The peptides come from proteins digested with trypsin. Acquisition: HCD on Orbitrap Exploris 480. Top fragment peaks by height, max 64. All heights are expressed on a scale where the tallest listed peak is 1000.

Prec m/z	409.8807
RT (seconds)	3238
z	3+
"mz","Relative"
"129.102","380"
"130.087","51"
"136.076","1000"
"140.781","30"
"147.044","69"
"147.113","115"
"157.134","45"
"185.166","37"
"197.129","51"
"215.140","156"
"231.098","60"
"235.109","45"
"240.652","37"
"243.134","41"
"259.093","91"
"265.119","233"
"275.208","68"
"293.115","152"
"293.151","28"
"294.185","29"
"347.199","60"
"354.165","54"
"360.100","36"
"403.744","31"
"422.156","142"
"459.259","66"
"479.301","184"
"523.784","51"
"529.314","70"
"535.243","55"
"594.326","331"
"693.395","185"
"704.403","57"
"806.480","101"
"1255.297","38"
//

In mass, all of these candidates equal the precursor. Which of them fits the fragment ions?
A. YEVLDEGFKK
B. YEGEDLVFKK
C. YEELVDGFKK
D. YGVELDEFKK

The answer is YEELVDGFKK, option C.

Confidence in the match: confident
Identified fragments:
y1-H2O	129.102
y1-NH3	130.087
imm Y	136.076
y1	147.113
int. EL-CO	215.140
int. EE-CO	231.098
int. EL	243.134
int. EE	259.093
a2	265.119
y2	275.208
b2	293.115
y6^2+	347.199
y7^2+	403.744
b3	422.156
y8-H2O^2+	459.259
y4	479.301
y9-H2O^2+	523.784
b4	535.243
y5	594.326
y6	693.395
y7	806.480